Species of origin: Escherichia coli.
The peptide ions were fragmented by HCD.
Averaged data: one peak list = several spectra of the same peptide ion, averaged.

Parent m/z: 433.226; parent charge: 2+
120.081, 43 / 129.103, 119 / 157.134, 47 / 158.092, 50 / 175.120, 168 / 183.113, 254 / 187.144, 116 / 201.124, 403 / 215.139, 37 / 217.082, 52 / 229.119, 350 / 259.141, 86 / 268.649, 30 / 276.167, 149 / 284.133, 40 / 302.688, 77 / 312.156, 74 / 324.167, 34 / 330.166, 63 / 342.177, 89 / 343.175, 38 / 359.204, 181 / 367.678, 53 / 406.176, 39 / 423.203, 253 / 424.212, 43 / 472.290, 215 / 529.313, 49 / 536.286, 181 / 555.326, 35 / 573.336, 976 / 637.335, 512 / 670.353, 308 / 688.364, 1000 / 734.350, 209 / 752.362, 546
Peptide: IDTLM[Oxidation]TR
Confidence: 99%
Chemical formula: C35H64N10O13S
Monoisotopic mass: 864.4375 Da
Intensity explained: 84%
Bonds covered: 6 of 6
Residues whose order the peaks leave open: none
Fragment matches: y1 +R (175.120), y2 +T (276.167), y3 +M[Oxidation] (423.203), y4 +L (536.286), y4^2 (268.649), y5 +T (637.335), y6 +D (752.362), b2 +ID (229.119), b3 +T (330.166), y1-NH3 (158.092), y2-NH3 (259.141), y3-CH4SO (359.204), y3-NH3 (406.176), y4-CH4SO (472.290), y5-CH4SO (573.336), y6-CH4SO (688.364), y6-H2O (734.350), y6-H2O^2 (367.678), b3-H2O (312.156), a2 (201.124), internal TL-CO (187.144), internal TL (215.139), internal DT (217.082), y3 13C (424.212)